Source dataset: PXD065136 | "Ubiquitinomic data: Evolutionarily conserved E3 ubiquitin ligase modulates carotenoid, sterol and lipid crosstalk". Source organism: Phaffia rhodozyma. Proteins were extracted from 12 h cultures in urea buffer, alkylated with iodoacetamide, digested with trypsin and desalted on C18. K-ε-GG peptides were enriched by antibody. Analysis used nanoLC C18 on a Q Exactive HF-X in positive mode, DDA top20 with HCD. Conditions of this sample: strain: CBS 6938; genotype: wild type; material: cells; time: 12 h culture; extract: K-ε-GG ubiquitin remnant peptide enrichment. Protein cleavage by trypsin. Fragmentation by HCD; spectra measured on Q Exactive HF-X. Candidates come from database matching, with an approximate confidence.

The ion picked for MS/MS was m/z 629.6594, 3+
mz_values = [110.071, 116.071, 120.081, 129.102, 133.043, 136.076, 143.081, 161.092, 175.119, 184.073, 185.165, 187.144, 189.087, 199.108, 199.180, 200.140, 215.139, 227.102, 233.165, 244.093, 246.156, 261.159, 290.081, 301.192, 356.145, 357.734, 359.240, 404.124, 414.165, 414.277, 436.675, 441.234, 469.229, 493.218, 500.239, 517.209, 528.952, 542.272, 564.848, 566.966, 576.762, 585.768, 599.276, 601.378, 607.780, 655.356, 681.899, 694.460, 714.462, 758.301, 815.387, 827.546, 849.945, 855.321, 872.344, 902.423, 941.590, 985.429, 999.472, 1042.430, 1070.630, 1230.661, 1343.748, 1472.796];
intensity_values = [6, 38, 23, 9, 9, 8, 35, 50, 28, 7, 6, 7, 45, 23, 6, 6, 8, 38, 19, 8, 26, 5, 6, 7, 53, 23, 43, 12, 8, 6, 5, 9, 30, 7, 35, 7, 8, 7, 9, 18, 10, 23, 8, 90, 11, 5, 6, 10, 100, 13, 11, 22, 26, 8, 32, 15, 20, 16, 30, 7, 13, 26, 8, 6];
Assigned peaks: {"y1 +R": 175.119, "y2 +A": 246.156, "y3 +L": 359.240, "y4 +K[+114.0429]": 601.378, "y4^2": 301.192, "y5 +I": 714.462, "y5^2": 357.734, "y6 +I": 827.546, "y6^2": 414.277, "y7 +N": 941.590, "y8 +E": 1070.630, "y9 +C[+57.0215]": 1230.661, "y10 +I": 1343.748, "y11 +E": 1472.796, "y13^2 +PE": 849.945, "y13^3": 566.966, "b2 +ST": 189.087, "a2": 161.092, "internal-TP": 199.108, "internal-PE": 227.102, "internal-EN": 244.093, "internal-C[+57.0215]E": 290.081, "internal-PEE": 356.145, "internal-C[+57.0215]EN": 404.124, "internal-PEEI": 469.229, "internal-IC[+57.0215]EN": 517.209, "internal-PEEIC[+57.0215]E": 758.301, "imm C(cam)": 133.043}
Proposed peptide: STPEEIC[+57.0215]ENIIK[+114.0429]LAR [very high]
PTMs: carbamidomethylation on C7 and a diglycine remnant of ubiquitin on K12
Theoretical neutral mass: 1885.9568 Da
Precursor error: -0.2 ppm
Bonds covered: 12 of 14